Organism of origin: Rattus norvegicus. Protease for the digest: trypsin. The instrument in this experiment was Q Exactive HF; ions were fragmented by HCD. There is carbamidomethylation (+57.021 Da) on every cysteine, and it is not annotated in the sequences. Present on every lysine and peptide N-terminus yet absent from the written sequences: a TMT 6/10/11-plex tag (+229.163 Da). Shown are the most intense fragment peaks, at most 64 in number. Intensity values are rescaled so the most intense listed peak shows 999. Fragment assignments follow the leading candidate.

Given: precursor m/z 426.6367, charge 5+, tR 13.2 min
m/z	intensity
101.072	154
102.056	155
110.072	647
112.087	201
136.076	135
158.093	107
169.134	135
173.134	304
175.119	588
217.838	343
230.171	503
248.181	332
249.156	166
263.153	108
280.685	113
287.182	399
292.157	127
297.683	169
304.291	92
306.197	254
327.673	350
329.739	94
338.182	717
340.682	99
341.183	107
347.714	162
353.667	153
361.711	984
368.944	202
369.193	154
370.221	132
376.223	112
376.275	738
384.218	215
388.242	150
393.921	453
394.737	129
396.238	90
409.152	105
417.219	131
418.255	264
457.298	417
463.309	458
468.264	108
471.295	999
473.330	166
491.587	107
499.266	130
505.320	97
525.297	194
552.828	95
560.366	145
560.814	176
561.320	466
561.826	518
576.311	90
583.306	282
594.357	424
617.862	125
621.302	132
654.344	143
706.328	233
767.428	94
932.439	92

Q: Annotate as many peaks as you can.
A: y1 +K (376.275); y2 +S (463.309); y3 +P (560.366); y3^2 (280.685); b2 +TG (388.242); b3 +H (525.297); b3^2 (263.153); b4 +E (654.344); b4^2 (327.673); b5 +I (767.428); b5^2 (384.218); b7^2 +PA (468.264); b11^3 (491.587); PAEHRD internal (706.328); immonium E (102.056); immonium H (110.072); immonium R-NH3 (112.087); cleaved tag (230.171)

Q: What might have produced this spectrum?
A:
#1 TGHEIPAEHRDPPSK (99%)